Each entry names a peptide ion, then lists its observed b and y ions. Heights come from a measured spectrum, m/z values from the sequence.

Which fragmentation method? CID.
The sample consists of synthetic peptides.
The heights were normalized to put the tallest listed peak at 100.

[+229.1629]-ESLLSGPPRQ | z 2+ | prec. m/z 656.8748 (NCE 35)
303.178	2 [y2+]
359.213	23 [b1+]
400.230	8 [y3+]
446.245	21 [b2+]
477.772	3 [y9++]
497.283	19 [y4+]
554.305	24 [y5+]
559.329	40 [b3+]
583.840	100 [b9++]
641.337	38 [y6+]
672.413	35 [b4+]
754.421	23 [y7+]
759.445	34 [b5+]
816.466	45 [b6+]
867.505	13 [y8+]
913.519	8 [b7+]
954.537	34 [y9+]
1010.572	1 [b8+]

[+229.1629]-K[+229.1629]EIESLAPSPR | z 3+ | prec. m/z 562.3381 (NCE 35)
175.119	2 [y1+]
272.172	4 [y2+]
294.218	5 [b1++]
359.204	56 [y3+]
415.281	24 [b3++]
456.257	22 [y4+]
479.802	52 [b4++]
523.318	41 [b5++]
527.294	17 [y5+]
579.860	52 [b6++]
587.428	2 [b1+]
615.379	100 [b7++]
640.378	7 [y6+]
663.905	3 [b8++]
707.421	14 [b9++]
716.471	2 [b2+]
727.410	21 [y7+]
755.948	12 [b10++]
856.452	14 [y8+]
958.597	1 [b4+]
969.536	8 [y9+]
1045.629	1 [b5+]
1098.579	2 [y10+]
1158.714	1 [b6+]
1229.751	3 [b7+]

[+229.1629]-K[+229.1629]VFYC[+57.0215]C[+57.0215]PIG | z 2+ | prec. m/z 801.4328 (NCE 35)
286.176	5 [y3+]
446.207	4 [y4+]
498.818	5 [b4++]
578.833	13 [b5++]
587.428	11 [b1+]
606.237	3 [y5+]
658.848	100 [b6++]
686.497	7 [b2+]
707.375	10 [b7++]
763.917	75 [b8++]
769.301	6 [y6+]
833.565	7 [b3+]
916.369	1 [y7+]
996.628	10 [b4+]
1015.438	1 [y8+]
1156.659	10 [b5+]
1316.690	17 [b6+]

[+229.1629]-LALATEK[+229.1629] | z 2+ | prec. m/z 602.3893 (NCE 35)
343.254	63 [b1+]
376.276	63 [y1+]
414.291	82 [b2+]
505.318	25 [y2+]
527.375	100 [b3+]
606.366	30 [y3+]
677.403	93 [y4+]
699.460	18 [b5+]
790.487	63 [y5+]
828.503	29 [b6+]
861.524	96 [y6+]

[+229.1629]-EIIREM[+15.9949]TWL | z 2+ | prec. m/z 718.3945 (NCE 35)
318.181	8 [y2+]
359.213	30 [b1+]
371.245	7 [b4++]
419.229	1 [y3+]
435.766	17 [b5++]
472.297	26 [b2+]
509.284	9 [b6++]
539.292	2 [y8++]
559.807	30 [b7++]
566.264	2 [y4+]
585.381	29 [b3+]
652.847	100 [b8++]
695.307	18 [y5+]
741.482	7 [b4+]
851.408	11 [y6+]
870.525	10 [b5+]
964.492	10 [y7+]
1017.560	3 [b6+]
1077.576	24 [y8+]
1118.608	5 [b7+]
1304.687	2 [b8+]

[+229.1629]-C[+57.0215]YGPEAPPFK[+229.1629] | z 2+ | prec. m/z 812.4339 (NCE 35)
376.276	10 [y1+]
390.201	16 [b1+]
523.344	4 [y2+]
553.264	15 [b2+]
610.286	20 [b3+]
620.397	14 [y3+]
707.338	2 [b4+]
717.450	100 [y4+]
788.487	26 [y5+]
836.381	39 [b5+]
907.418	65 [b6+]
917.529	1 [y6+]
1004.471	3 [b7+]
1014.582	16 [y7+]
1071.604	16 [y8+]
1234.667	9 [y9+]
1248.592	3 [b9+]

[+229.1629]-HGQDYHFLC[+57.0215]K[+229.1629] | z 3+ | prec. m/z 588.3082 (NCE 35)
325.199	1 [y3++]
334.172	5 [b4++]
367.229	3 [b1+]
376.276	14 [y1+]
398.733	3 [y4++]
415.703	3 [b5++]
467.263	11 [y5++]
484.233	79 [b6++]
536.306	56 [y2+]
548.794	95 [y6++]
552.309	5 [b3+]
557.767	55 [b7++]
606.308	1 [y7++]
614.309	19 [b8++]
649.390	72 [y3+]
667.336	100 [b4+]
694.324	5 [b9++]
698.848	6 [y9++]
796.459	65 [y4+]
830.399	38 [b5+]
933.518	2 [y5+]
967.458	7 [b6+]

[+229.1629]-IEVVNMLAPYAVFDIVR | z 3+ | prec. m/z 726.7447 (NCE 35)
274.187	4 [y2+]
387.271	4 [y3+]
410.240	1 [y7++]
472.297	1 [b2+]
491.771	1 [y8++]
502.298	14 [y4+]
540.298	100 [y9++]
571.365	3 [b3+]
575.816	26 [y10++]
632.358	7 [y11++]
649.367	22 [y5+]
670.434	19 [b4+]
748.435	15 [y6+]
784.477	22 [b5+]
819.472	10 [y7+]
853.969	2 [y15++]
915.517	23 [b6+]
982.536	3 [y8+]
1028.601	13 [b7+]
1079.588	89 [y9+]
1099.638	51 [b8+]
1150.625	18 [y10+]
1263.710	1 [y11+]

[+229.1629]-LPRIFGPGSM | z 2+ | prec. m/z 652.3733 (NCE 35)
237.090	3 [y2+]
294.112	1 [y3+]
343.254	43 [b1+]
391.165	11 [y4+]
428.784	5 [b5++]
440.307	2 [b2+]
448.186	10 [y5+]
457.295	10 [b6++]
505.821	7 [b7++]
534.332	8 [b8++]
577.848	25 [b9++]
595.254	7 [y6+]
596.408	8 [b3+]
708.339	2 [y7+]
709.492	3 [b4+]
856.561	8 [b5+]
864.440	2 [y8+]
913.582	8 [b6+]
961.492	100 [y9+]
1010.635	2 [b7+]
1067.656	3 [b8+]
1154.688	1 [b9+]

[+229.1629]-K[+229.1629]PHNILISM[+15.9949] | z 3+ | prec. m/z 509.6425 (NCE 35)
166.053	4 [y1+]
253.085	17 [y2+]
294.218	1 [b1++]
366.169	3 [y3+]
411.274	2 [b3++]
422.223	43 [y7++]
468.295	3 [b4++]
479.253	2 [y4+]
524.837	9 [b5++]
581.379	23 [b6++]
637.921	100 [b7++]
681.437	33 [b8++]